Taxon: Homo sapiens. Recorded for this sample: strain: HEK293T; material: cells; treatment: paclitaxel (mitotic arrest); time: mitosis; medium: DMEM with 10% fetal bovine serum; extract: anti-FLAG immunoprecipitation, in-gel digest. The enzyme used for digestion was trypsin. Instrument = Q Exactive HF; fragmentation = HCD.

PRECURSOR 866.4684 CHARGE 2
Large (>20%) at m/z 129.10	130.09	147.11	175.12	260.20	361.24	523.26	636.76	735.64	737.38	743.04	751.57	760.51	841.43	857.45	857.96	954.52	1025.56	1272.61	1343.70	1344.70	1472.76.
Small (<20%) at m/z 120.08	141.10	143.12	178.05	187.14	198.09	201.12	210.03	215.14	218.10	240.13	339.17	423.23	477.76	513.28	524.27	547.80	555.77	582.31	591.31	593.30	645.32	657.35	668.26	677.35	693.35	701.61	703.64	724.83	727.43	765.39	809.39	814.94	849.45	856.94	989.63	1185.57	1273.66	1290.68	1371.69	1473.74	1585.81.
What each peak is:
147.11: y1
260.20: y2
361.24: y3
645.32: b6
841.43: b8
954.52: b9
477.76: b9++
1025.56: b10
513.28: b10++
1185.57: b11
593.30: b11++
1272.61: b12
1371.69: b13
1472.76: b14
1585.81: b15
129.10: y1-H2O
130.09: y1-NH3
677.35: b13-H2O++
218.10: a2
857.45: precursor-H2O++
857.96: precursor-NH3++
Candidate: AC(+71.04)GVSRPVIAC(+57.02)SVTIK - 70%
Precursor neutral mass: 1730.922 Da